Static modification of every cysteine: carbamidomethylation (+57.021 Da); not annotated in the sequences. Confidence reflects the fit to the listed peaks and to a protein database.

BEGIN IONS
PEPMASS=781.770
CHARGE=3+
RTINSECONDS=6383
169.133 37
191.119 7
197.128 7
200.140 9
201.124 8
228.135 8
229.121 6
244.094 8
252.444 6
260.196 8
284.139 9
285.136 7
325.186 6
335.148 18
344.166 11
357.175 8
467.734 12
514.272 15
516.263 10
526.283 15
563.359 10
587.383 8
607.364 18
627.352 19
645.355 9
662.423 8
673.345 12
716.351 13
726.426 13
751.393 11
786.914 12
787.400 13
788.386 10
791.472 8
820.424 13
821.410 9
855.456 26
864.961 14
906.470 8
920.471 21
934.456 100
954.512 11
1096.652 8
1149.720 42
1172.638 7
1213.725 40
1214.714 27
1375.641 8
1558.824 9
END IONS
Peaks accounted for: y2 +IK 260.196, y5 +VEV 587.383, y10 1213.725, y10^2+ 607.364, b5 526.283, b6 +F 673.345, b7 +F 820.424, b8 +N 934.456, b8^2+ 467.734, b9^2+ +P 516.263, y10-CH4SO 1149.720, a2 191.119, a6 645.355, a8 906.470, internal PVM(+15.99) 344.166, internal PVM(+15.99)K(+42.01) 514.272, internal PVM(+15.99)K(+42.01)L 627.352, internal PVM(+15.99)K(+42.01)LV 726.426
Peptide call: FAGLHFFNPVPVM(+15.99)K(+42.01)LVEVIK
Conf.: 85%
PTMs: oxidation on M13 and acetylation on K14 | Formula: C114H175N25O26S | Bonds covered: 8 of 19 | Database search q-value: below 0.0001 | From protein: Hydroxyacyl-coenzyme A dehydrogenase, mitochondrial (HADH, Q16836) | Position in protein: 166-185 | Neutral mass: 2342.288 Da

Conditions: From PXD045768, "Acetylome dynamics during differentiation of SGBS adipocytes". Sample species: Homo sapiens. Experimental condition: strain: SGBS; material: differentiating adipocytes (cells); treatment: adipogenic differentiation; extract: acetyl-lysine immunoaffinity enriched peptides. Digestion was done with trypsin. Instrument: Q Exactive HF.